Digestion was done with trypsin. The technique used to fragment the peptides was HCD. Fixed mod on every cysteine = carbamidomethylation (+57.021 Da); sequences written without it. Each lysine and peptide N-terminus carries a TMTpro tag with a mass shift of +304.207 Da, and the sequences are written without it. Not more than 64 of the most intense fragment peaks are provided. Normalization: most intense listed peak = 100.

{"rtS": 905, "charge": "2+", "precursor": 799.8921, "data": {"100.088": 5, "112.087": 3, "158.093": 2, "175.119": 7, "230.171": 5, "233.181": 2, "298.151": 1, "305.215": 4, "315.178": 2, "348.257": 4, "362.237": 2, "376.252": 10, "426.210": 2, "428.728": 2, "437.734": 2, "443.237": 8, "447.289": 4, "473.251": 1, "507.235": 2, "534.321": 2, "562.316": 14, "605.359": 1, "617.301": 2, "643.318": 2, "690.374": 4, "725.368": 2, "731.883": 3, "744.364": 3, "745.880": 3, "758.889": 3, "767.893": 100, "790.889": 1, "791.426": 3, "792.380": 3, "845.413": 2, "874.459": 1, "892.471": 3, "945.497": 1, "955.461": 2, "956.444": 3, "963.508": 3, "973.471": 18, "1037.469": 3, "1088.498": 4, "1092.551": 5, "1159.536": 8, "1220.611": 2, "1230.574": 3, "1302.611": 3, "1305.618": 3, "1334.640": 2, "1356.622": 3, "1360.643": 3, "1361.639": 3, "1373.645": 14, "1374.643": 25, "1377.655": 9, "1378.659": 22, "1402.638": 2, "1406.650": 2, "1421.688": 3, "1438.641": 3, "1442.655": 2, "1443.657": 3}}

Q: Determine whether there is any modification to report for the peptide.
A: Yes, oxidation on M11.

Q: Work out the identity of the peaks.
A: 112.087 immonium R-NH3; 158.093 y1-NH3; 175.119 y1; 305.215 cleaved tag; 315.178 y3-CH4SO; 348.257 a1; 376.252 b1; 443.237 y4-CH4SO; 447.289 b2; 507.235 y4; 534.321 a3; 562.316 b3; 643.318 y6-CH4SO; 690.374 b4; 744.364 y7-CH4SO; 767.893 precursor-CH4SO 2+; 790.889 precursor-H2O 2+; 791.426 b5; 845.413 y8-CH4SO; 874.459 b6-H2O; 892.471 b6; 945.497 b7-H2O; 963.508 b7; 973.471 y9-CH4SO; 1037.469 y9; 1088.498 y10-CH4SO; 1092.551 b8; 1159.536 y11-CH4SO; 1220.611 b9; 1406.650 b11-H2O

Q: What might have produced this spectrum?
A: AADQTTAEQGM[Oxidation]R (prob. 0.99)

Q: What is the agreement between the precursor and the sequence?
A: The calculated value is m/z 799.8918, and the resulting error is +0.4 ppm.

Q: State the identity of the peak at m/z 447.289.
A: The annotation at m/z 447.289 is b2, which stands for the first 2 residues (AA), charge 1+.

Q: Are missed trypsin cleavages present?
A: No, none.

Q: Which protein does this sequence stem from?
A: Golgin subfamily A member 1 (GOLGA1, Q92805, Homo sapiens), residues 427 to 438.